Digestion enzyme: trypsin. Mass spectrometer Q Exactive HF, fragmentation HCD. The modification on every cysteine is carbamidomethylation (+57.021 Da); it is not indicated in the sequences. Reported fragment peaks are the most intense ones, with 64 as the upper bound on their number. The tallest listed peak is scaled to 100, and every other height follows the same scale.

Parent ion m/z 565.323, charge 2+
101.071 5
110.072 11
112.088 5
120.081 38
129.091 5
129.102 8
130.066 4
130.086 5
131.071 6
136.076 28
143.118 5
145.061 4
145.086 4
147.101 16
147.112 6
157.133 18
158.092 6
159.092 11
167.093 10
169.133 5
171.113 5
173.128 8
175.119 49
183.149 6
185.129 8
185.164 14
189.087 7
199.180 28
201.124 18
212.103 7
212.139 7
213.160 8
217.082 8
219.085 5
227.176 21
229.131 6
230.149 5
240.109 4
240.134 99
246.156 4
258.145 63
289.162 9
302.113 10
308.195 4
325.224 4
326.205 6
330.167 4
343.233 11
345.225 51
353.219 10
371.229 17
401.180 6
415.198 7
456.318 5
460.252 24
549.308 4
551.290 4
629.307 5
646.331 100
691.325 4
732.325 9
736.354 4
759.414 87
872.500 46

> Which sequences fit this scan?
GSILIWDVAR [confident, 99%]

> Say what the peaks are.
175.119 y1 +R, 246.156 y2 +A, 345.225 y3 +V, 460.252 y4 +D, 646.331 y5 +W, 759.414 y6 +I, 872.500 y7 +L, 145.061 b2 +GS, 258.145 b3 +I, 371.229 b4 +L, 158.092 y1-NH3, 229.131 y2-NH3, 629.307 y5-NH3, 240.134 b3-H2O, 353.219 b4-H2O, 230.149 a3, 343.233 a4, 143.118 internal VA-CO, 171.113 internal VA, 173.128 internal SI-CO, 199.180 internal IL-CO, 201.124 internal SI, 227.176 internal IL, 302.113 internal WD, 401.180 internal WDV, 415.198 internal IWD, 112.088 immonium R-NH3, 159.092 immonium W

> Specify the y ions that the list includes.
y1, y2, y3, y4, y5, y6 and y7.

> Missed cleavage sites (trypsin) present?
There are none.

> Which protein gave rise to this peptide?
Ion transport domain-containing protein (CHLRE_02g112200v5, A0A2K3E314), residues 1078 to 1087.